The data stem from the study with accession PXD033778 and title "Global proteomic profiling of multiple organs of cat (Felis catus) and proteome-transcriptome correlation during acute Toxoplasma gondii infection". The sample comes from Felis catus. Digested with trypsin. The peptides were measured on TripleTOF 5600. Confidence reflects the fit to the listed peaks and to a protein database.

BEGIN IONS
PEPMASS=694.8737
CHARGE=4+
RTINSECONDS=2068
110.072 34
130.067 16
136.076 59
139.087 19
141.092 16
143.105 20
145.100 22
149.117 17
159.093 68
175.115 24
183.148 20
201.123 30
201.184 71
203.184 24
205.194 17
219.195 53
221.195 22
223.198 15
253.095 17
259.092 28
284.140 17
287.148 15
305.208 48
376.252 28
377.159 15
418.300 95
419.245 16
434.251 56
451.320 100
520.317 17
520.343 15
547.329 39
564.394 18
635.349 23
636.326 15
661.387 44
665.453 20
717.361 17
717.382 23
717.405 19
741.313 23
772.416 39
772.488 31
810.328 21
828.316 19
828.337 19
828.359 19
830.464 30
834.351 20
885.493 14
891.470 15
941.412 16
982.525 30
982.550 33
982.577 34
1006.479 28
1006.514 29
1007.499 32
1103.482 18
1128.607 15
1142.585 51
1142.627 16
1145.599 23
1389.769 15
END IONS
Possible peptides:
1) (itraq8)-LENTEDIEEVEQHIQTIK(itraq8) | firm, 99%
Modifications: an iTRAQ 8-plex tag on the N-terminus and an iTRAQ 8-plex tag on K18
Backbone bonds with an ion: 9 of 17
Organism: Felis catus
Order not shown by the fragments: T4-E5, I7-V10, E11-Q15
Interpreted peaks: 451.320 [y1 +K(itraq8)], 564.394 [y2 +I], 665.453 [y3 +T], 434.251 [y8+++], 418.300 [b1 +(itraq8)-L], 547.329 [b2 +E], 661.387 [b3 +N], 891.470 [b5 +TE], 1006.514 [b6 +D], 110.072 [immonium H]